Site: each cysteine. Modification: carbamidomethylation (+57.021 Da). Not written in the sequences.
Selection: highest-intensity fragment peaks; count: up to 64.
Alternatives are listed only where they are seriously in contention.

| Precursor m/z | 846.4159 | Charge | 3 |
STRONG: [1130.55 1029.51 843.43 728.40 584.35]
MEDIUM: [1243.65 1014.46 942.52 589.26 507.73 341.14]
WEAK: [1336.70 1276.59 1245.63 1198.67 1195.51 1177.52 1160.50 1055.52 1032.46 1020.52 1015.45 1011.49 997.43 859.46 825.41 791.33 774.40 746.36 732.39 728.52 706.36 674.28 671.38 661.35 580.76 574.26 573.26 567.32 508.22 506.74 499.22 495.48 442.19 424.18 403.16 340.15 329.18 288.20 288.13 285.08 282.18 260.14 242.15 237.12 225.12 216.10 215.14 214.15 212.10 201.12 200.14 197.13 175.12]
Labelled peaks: 175.12 -> y1; 288.20 -> y2; 584.35 -> y5; 671.38 -> y6; 728.40 -> y7; 843.43 -> y8; 1029.51 -> y9; 1130.55 -> y10; 1243.65 -> y11; 242.15 -> b2; 1032.46 -> b9; 1195.51 -> b10; 567.32 -> y5-NH3; 825.41 -> y8-H2O; 1011.49 -> y9-H2O; 506.74 -> y9-NH3++; 225.12 -> b2-NH3; 340.15 -> b3-NH3; 573.26 -> b5-H2O; 1177.52 -> b10-H2O; 1276.59 -> b11-H2O; 214.15 -> a2; 329.18 -> a3; 197.13 -> internal IT-H2O; 212.10 -> internal PN; 215.14 -> internal IT; 260.14 -> internal TW-CO; 288.13 -> internal TW; 341.14 -> internal PNE; 403.16 -> internal TWD
Interpretation: QIDFSPNETYVITWDGSPAQLR
ID confidence: 0.99
Also possible: none found
Modified residues: none
Molecular formula: C114H169N29O37
Monoisotopic mass: 2536.2234 Da
Precursor error: +1.0 ppm
Bonds covered: 12 of 21
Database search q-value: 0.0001
Precursor neutral mass: 2536.226 Da

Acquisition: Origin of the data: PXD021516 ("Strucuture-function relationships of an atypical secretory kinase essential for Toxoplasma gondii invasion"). Sample: Toxoplasma gondii GT1. RON4 immunoprecipitate run into SDS-PAGE gel, in-gel trypsin digestion, nanoLC (Easy nLC 1000, C18) on Q Exactive Plus Orbitrap. The enzyme used for digestion was trypsin. Instrument: Q Exactive Plus.